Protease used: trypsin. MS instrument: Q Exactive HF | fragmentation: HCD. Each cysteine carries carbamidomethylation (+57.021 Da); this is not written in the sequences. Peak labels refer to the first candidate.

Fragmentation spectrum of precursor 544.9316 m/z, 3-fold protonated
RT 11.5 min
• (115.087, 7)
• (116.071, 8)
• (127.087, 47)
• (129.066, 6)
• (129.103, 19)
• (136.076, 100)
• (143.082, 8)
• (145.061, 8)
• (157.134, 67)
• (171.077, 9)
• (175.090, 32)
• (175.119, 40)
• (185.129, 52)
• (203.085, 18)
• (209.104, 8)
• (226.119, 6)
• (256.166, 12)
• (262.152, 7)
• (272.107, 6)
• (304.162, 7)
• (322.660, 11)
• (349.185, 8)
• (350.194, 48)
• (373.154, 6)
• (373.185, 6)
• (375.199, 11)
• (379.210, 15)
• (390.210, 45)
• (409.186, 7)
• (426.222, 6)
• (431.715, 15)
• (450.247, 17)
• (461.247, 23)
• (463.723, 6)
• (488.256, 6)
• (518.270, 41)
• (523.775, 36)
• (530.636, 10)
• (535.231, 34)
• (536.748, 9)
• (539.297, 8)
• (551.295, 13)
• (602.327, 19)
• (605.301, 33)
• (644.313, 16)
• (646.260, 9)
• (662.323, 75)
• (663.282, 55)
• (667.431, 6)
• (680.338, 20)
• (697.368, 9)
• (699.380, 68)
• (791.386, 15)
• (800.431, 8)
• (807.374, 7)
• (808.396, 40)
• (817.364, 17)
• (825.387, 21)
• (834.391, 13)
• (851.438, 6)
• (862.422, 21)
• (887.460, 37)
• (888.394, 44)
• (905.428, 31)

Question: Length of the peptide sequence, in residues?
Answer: 17 residues in total.

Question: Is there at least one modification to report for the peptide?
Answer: No, there is none to report.

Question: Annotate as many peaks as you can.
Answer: 175.119 = y1, 262.152 = y2, 390.210 = y4, 461.247 = y5, 518.270 = y6, 605.301 = y7, 662.323 = y8, 825.387 = y9, 143.082 = b2, 379.210 = b4, 450.247 = b5, 551.295 = b6, 680.338 = b7, 808.396 = b8, 373.185 = y4-NH3, 644.313 = y8-H2O, 322.660 = y8-H2O²⁺, 807.374 = y9-H2O, 115.087 = a2, 136.076 = immonium Y

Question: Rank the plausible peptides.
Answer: AAVHATEQYGSGAGASR [99%]

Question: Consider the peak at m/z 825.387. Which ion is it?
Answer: At m/z 825.387: y9, corresponding to the last 9 residues (YGSGAGASR), charge 1+.